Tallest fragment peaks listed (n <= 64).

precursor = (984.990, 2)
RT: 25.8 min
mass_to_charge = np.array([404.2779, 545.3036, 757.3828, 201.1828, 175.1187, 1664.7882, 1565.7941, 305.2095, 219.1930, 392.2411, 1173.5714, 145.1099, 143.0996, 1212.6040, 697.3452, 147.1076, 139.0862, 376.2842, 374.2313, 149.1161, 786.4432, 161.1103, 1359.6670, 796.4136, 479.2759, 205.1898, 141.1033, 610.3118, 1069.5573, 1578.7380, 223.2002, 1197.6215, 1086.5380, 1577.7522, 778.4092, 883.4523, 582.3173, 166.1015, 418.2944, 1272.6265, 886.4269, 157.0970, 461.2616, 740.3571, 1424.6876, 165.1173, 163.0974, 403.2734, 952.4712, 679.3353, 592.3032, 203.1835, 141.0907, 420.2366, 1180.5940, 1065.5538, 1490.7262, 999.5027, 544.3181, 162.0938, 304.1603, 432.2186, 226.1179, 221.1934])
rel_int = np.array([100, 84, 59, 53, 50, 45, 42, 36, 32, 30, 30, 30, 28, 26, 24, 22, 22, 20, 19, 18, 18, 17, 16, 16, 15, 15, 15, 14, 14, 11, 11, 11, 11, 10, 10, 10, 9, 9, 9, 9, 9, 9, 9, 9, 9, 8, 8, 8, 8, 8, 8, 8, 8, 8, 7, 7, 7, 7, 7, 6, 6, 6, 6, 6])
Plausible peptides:
1. (+304.21)-SSMSVSSLEPDLQER (very high, 99%)
Formula: C74[13C]7H137N22[15N]O31S | Share of listed intensity explained: 46% | Bonds covered: 13 of 14 | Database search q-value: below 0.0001 | Taxon: Acanthochromis polyacanthus | Neutral mass: 1967.965 Da | Residues whose order the peaks leave open: P10-D11
Fragment matches: 175.1187: y1+, 304.1603: y2+, 305.2095: tag ion, 392.2411: b1+, 432.2186: y3+, 461.2616: b2-H2O+, 479.2759: b2+, 545.3036: y4+, 582.3173: a3+, 592.3032: b3-H2O+, 610.3118: b3+, 679.3353: b4-H2O+, 697.3452: b4+, 740.3571: y6-NH3+, 757.3828: y6+, 778.4092: b5-H2O+, 796.4136: b5+, 883.4523: b6+, 886.4269: y7+, 952.4712: b7-H2O+, 999.5027: y8+, 1065.5538: b8-H2O+, 1086.5380: y9+, 1173.5714: y10+, 1212.6040: b9+, 1272.6265: y11+, 1359.6670: y12+, 1424.6876: b11+, 1490.7262: y13+, 1577.7522: y14+
Probable second peptide in the scan: (+304.21)-VPVGDQPADIEQQIR, charge 2, m/z 985.03; its peaks: 544.3181: y4+, 786.4432: y6+, 1069.5573: y9+, 1197.6215: y10+, 1565.7941: y14+

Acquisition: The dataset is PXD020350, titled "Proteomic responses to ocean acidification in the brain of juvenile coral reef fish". Sample source (organism): Acanthochromis polyacanthus. Whole brain proteins from AllPrep flow-through, acetone precipitated, urea lysis, trypsin digestion, Sep-Pak desalting, iTRAQ 8-plex labelling of pooled samples, SCX fractionation into 15 fractions, nanoLC-MS/MS on Q Exactive HF, positive mode, top-10 HCD, three technical replicates. Recorded for this sample: material: whole brain; time: juvenile, 5 weeks old; extract: protein, tryptic peptides, SCX fractionated; mixed channels: control and elevated CO2 (short-term, long-term, inter-generational) for sensitive and tolerant parental phenotypes. Peptides were generated by digestion with trypsin. The experiment used Q Exactive HF as its mass spectrometer.